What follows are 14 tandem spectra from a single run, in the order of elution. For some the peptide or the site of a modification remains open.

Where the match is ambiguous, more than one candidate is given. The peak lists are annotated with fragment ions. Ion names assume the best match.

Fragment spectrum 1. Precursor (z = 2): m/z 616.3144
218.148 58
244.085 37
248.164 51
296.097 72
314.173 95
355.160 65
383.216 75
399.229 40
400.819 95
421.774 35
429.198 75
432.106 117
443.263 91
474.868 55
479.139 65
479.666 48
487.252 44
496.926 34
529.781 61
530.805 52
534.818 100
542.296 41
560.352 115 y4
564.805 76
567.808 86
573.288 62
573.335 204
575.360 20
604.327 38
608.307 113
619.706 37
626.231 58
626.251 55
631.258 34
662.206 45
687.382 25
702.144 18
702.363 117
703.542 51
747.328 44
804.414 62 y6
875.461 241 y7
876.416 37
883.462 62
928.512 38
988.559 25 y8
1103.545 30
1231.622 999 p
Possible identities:
#1 DGAIAEDERKK (0.90)
Neutral mass: 1230.614 Da

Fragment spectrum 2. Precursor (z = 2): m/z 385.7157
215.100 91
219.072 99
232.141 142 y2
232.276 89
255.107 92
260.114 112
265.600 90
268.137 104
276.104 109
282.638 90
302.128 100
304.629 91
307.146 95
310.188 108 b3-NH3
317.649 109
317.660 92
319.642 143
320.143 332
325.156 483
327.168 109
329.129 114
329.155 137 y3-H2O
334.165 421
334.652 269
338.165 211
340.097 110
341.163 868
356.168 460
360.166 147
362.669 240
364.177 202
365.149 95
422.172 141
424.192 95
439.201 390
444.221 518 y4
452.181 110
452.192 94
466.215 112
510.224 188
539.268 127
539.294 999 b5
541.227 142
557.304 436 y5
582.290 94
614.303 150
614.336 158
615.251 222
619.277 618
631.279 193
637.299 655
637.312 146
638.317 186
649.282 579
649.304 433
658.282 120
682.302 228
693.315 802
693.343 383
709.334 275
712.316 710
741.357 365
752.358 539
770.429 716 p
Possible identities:
#1 GRLPDGR (0.90)
Neutral mass: 769.417 Da

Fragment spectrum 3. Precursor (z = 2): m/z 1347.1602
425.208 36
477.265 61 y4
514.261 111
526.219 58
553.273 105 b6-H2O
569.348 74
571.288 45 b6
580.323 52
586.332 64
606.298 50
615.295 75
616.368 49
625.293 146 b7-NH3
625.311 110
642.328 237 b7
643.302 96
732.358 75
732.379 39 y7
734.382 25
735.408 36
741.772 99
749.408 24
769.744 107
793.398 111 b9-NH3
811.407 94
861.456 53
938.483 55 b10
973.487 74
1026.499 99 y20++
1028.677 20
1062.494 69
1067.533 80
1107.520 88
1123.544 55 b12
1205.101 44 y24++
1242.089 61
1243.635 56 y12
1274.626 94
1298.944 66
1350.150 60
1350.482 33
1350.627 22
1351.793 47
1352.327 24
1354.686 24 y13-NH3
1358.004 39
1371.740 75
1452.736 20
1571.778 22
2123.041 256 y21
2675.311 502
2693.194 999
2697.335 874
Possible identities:
#1 VNAGQTAPAQQGQAQPGQTQPGTTTKQ (0.90)
Neutral mass: 2692.306 Da

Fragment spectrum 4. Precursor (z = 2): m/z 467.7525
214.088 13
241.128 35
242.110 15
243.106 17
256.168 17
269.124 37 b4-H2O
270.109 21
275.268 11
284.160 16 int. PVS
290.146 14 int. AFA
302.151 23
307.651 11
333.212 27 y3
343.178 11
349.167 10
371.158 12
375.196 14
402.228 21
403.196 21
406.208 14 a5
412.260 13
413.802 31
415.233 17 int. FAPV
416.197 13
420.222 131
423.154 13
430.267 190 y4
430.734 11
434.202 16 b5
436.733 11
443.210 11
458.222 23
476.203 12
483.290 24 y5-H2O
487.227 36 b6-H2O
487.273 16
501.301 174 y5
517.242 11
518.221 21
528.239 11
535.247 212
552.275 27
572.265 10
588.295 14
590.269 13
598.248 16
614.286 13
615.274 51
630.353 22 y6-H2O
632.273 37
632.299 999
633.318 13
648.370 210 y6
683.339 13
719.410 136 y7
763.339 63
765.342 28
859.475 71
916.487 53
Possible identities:
#1 GGTAFAPVSK (0.99)
Neutral mass: 933.490 Da

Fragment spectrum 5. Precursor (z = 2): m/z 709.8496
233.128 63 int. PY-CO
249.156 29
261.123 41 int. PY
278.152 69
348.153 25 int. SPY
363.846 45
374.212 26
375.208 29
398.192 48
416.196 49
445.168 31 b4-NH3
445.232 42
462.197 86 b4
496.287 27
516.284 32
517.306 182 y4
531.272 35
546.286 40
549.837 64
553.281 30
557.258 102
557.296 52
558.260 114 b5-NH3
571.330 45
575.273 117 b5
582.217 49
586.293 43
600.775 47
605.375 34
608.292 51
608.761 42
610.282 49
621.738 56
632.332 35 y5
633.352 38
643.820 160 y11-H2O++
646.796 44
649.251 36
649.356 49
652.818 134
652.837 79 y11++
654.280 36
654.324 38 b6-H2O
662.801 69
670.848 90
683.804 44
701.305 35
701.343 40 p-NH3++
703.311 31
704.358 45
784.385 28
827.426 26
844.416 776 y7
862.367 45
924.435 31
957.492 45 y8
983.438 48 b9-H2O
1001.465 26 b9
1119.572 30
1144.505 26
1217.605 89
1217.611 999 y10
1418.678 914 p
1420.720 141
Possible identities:
#1 NSPYLPDDVKDR (0.99)
Neutral mass: 1417.685 Da

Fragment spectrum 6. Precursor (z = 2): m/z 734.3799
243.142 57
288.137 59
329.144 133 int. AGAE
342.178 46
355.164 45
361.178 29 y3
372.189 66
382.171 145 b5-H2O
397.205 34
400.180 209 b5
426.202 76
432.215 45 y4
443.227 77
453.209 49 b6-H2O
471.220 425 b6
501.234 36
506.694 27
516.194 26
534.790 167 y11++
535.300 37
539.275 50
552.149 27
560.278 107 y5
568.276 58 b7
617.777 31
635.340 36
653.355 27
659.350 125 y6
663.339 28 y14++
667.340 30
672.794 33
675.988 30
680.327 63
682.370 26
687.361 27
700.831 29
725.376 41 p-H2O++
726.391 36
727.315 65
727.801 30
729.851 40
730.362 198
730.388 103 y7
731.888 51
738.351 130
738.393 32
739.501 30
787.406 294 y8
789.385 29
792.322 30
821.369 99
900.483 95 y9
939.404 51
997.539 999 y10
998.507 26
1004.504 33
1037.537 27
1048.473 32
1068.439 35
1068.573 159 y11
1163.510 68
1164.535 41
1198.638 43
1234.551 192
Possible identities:
#1 AAGAEAPIGAVQAGER (0.99)
Neutral mass: 1466.745 Da

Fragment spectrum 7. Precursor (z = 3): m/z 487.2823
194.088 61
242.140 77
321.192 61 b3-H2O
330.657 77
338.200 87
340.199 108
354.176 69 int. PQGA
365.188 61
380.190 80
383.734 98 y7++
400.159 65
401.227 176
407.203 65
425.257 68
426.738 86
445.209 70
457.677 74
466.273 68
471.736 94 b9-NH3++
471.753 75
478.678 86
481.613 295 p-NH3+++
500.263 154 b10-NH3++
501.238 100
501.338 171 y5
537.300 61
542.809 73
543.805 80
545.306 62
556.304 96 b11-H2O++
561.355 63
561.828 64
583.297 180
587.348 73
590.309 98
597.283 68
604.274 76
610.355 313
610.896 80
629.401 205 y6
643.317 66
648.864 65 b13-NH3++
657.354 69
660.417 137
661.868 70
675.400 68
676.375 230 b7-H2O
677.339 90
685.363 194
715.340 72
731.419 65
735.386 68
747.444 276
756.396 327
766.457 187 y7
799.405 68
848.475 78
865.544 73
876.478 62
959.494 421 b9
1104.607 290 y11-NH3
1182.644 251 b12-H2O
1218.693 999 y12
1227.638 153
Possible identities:
#1 QLPQGAVHQGLALK (0.90)
Neutral mass: 1458.825 Da

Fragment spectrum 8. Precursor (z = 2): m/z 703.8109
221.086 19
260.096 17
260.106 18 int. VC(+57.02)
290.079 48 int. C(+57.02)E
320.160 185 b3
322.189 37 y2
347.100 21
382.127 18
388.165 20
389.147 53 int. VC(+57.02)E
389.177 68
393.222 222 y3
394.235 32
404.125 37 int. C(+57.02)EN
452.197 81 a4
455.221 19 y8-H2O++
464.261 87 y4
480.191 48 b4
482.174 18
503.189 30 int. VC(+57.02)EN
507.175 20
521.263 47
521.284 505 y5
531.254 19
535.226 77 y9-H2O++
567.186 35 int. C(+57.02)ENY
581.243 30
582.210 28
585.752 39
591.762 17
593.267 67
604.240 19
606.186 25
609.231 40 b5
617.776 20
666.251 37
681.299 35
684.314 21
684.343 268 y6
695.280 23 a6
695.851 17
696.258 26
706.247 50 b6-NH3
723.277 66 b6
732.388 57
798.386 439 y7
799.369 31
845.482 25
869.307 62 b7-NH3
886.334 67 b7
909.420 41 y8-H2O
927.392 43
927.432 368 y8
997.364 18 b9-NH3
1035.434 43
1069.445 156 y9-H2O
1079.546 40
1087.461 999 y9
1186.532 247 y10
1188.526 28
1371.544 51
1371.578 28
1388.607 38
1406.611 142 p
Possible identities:
#1 GYVC(+57.02)ENYGAAFR (0.99)
Neutral mass: 1405.607 Da

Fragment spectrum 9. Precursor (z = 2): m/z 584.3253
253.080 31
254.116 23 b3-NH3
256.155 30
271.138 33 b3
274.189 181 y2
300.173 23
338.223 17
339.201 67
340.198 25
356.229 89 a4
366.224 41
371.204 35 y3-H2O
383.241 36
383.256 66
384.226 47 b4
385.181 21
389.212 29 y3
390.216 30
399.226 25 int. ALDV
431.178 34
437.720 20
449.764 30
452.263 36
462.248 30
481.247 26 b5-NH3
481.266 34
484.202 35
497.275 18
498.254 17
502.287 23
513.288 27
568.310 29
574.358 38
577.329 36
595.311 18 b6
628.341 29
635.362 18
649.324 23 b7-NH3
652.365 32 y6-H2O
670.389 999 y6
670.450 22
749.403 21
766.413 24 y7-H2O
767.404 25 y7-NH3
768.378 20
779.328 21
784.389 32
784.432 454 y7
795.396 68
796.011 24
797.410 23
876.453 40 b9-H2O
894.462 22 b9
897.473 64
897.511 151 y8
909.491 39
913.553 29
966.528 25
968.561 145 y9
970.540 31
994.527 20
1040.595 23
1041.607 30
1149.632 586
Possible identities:
#1 QAALNPALDVR (0.99)
Neutral mass: 1166.636 Da

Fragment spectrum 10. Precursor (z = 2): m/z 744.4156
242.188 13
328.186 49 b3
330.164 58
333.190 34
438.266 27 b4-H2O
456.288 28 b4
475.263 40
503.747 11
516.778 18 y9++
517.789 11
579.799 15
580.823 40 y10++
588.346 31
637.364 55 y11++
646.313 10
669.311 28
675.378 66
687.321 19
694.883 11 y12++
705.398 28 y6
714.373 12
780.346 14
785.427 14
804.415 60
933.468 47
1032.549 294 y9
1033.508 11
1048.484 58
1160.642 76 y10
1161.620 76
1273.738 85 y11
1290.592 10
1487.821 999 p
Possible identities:
#1 VDLKPTEAQLAFR (0.90)
Neutral mass: 1486.817 Da

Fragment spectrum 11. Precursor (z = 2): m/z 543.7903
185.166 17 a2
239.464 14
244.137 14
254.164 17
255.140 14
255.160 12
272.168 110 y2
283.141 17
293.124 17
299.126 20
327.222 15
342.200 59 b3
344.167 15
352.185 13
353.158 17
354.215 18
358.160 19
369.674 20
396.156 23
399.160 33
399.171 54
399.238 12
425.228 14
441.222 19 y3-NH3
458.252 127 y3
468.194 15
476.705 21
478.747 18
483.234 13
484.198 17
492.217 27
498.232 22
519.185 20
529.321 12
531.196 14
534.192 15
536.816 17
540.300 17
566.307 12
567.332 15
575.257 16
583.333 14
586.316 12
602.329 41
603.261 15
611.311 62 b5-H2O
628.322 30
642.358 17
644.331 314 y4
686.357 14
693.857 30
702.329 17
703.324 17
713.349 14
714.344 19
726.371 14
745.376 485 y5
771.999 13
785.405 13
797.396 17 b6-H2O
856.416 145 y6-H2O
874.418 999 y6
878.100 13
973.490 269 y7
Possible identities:
#1 LVETWWPR (0.99)
Neutral mass: 1085.566 Da

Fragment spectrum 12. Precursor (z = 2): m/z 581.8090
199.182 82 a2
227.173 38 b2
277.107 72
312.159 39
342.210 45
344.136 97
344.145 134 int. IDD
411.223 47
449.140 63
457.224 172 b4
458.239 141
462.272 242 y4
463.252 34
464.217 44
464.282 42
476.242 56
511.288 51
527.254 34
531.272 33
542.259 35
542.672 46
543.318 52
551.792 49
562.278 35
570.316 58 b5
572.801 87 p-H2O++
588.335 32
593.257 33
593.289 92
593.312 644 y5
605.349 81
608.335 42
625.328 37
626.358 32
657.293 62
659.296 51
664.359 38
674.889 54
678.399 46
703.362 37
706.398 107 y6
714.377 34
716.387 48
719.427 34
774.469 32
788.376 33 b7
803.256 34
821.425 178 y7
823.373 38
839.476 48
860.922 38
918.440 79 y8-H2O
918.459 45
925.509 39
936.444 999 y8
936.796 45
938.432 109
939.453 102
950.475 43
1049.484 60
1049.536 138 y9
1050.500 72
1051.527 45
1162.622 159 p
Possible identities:
#1 LIDDLMSLSR (0.99)
Neutral mass: 1161.603 Da

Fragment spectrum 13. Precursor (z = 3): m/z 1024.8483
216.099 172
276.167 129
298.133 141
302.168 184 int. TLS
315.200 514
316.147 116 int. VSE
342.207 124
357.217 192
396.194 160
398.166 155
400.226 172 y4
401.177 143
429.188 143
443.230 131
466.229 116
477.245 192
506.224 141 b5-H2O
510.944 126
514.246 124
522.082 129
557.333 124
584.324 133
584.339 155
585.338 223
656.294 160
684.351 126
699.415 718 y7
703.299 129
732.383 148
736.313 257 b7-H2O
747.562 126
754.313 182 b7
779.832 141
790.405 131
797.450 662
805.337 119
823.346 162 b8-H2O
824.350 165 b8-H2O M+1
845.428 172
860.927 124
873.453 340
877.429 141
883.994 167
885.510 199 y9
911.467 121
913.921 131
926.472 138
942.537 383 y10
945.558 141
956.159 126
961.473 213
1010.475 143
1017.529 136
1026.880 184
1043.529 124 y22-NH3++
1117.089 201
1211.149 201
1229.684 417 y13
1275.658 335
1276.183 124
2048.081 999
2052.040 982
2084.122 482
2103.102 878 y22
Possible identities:
#1 (-17.03)-QPVSEETSEPATTSTTTLSVTGSVVTVAGPR (0.60)
Neutral mass: 3071.523 Da

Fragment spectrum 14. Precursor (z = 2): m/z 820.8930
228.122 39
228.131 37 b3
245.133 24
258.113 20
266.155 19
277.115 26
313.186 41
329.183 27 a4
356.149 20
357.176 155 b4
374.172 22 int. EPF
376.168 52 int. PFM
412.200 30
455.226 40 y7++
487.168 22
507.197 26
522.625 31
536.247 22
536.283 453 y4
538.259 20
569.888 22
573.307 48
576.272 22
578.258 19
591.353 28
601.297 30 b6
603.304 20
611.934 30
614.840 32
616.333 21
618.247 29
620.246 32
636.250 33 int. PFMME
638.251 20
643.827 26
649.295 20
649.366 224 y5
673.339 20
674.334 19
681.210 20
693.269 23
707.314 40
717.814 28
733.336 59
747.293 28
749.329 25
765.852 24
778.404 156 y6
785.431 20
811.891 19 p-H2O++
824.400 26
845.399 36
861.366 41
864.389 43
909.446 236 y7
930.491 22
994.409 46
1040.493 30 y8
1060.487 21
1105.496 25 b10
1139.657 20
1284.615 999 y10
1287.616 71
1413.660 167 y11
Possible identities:
#1 GAVEPFMMELPTYR (0.99)
Neutral mass: 1639.771 Da

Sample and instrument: Taxon: Caulobacter vibrioides NA1000. Sample details: strain: NA1000; medium: PYE. The sample was digested using trypsin. The instrument used was timsTOF Pro.